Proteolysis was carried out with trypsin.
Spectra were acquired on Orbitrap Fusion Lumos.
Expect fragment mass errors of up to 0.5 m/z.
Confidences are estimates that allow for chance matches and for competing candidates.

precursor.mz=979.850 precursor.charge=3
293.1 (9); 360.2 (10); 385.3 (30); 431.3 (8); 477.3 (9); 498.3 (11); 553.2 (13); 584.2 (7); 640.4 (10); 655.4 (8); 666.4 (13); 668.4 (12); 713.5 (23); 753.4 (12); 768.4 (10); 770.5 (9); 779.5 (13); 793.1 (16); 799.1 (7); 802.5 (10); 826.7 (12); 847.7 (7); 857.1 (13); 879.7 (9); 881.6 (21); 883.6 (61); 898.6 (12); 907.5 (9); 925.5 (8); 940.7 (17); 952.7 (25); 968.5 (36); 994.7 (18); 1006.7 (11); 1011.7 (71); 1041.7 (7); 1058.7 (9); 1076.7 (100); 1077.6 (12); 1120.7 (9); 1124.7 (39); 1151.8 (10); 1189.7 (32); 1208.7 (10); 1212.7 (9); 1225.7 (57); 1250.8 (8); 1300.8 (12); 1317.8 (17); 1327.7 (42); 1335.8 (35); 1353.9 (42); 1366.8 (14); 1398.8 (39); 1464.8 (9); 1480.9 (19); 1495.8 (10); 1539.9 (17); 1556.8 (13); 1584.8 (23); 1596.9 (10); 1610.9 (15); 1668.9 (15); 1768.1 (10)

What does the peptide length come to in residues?
27 residues in total.

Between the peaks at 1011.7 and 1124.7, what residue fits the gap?
Subtraction gives 113.0, which matches the residue mass of leucine or isoleucine (L/I) (113.1).

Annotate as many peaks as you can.
385.3 y3+ +PLR, 498.3 y4+ +L, 713.5 y6+ +NT, 826.7 y7+ +L, 883.6 y8+ +G, 1011.7 y9+ +Q, 1124.7 y10+ +I, 1225.7 y11+ +T, 1353.9 y12+ +Q, 1539.9 y13+ +W, 770.5 y13++, 1610.9 y14+ +A, 753.4 b8+, 881.6 b9+ +Q, 968.5 b10+ +S, 1212.7 b12+ +PF, 1327.7 b13+ +D, 1398.8 b14+ +A, 1584.8 b15+ +W, 793.1 b15++, 857.1 b16++ +Q, 907.5 b17++ +T, 994.7 y9-NH3+, 1208.7 y11-NH3+, 1335.8 y12-H2O+, 655.4 b13-H2O++, 898.6 b17-H2O++

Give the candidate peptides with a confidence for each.
GVRPTGGQQSPFDAWQTIQGLNTLPLR
Reliability: 99%

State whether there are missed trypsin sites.
No, none.

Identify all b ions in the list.
b8, b9, b10, b12, b13, b14, b15, b16 and b17.

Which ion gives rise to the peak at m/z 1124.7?
Peak at m/z 1124.7, assigned y10+: the last 10 residues (IQGLNTLPLR), charge 1+.

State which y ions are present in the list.
y3, y4, y6, y7, y8, y9, y10, y11, y12, y13 and y14.